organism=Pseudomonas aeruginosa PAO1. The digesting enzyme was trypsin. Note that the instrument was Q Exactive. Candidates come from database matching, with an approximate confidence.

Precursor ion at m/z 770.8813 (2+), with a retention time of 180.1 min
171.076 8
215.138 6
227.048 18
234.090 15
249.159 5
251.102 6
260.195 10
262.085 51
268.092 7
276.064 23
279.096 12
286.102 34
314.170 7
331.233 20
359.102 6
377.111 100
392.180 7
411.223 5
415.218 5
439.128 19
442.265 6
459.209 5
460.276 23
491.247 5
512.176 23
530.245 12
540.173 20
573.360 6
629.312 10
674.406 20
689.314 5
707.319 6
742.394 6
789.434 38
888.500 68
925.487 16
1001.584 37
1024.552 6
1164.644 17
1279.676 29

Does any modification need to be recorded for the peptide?
Yes. To report: carbamidomethylation on C2.

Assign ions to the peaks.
{"y2": 260.195, "y3": 331.233, "y4": 460.276, "y5": 573.360, "y6": 674.406, "y7": 789.434, "y8": 888.500, "y9": 1001.584, "y10": 1164.644, "y11": 1279.676, "b2": 262.085, "b3": 377.111, "b4": 540.173, "y4-H2O": 442.265, "b3-H2O": 359.102, "a2": 234.090, "a4": 512.176, "internal TI": 215.138, "internal DY-CO": 251.102, "internal C(cam)D": 276.064, "internal DY": 279.096, "internal IEA": 314.170, "internal DYI": 392.180, "internal TIEA": 415.218, "internal C(cam)DY": 439.128, "internal DTIE": 459.209, "internal DYIV": 491.247}

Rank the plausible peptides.
TC(cam)DYIVDTIEALK (very strong)

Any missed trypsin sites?
No missed cleavages.

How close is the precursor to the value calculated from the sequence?
We calculate m/z 770.8818, so the error is -0.7 ppm.